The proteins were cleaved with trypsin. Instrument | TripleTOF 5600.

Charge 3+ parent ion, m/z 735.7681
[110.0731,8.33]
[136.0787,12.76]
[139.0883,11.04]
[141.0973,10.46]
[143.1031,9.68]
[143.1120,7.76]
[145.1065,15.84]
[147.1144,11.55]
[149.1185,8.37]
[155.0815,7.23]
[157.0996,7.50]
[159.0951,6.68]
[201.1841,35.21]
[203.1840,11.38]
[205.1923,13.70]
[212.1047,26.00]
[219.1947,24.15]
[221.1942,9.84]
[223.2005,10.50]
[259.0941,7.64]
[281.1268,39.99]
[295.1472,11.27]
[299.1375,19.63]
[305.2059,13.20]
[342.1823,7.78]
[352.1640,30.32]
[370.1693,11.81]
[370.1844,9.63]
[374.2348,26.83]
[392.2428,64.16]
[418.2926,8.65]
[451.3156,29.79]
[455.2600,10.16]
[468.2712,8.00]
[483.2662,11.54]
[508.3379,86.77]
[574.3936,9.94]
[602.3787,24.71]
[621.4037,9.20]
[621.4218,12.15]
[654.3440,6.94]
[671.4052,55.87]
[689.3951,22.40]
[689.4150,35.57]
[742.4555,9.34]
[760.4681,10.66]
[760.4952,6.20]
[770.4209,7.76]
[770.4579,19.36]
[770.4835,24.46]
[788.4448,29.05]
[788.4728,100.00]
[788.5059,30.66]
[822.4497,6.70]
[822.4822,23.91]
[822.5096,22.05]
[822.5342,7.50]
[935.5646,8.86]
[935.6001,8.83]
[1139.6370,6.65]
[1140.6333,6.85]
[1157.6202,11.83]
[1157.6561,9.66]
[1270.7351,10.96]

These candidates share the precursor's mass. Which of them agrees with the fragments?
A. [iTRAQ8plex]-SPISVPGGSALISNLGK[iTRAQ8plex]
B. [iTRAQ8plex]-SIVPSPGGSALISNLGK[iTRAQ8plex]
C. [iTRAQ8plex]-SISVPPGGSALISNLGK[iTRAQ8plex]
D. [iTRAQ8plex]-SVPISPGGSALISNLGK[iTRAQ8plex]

A ([iTRAQ8plex]-SPISVPGGSALISNLGK[iTRAQ8plex]). b and y ions that find a matching peak: 11 for A, 9 for B, 9 for C and 9 for D.

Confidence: confident
Peak identities:
int. PG	155.0815
int. PGGSA	370.1693
b1	392.2428
y1	451.3156
y2	508.3379
a3	574.3936
b3	602.3787
y3	621.4218
b4-H2O	671.4052
b4	689.4150
b5-H2O	770.4835
b5	788.4728
y5	822.5096
y6	935.6001
b10-H2O	1139.6370
b10-H2O 13C	1140.6333
b10	1157.6561
b11	1270.7351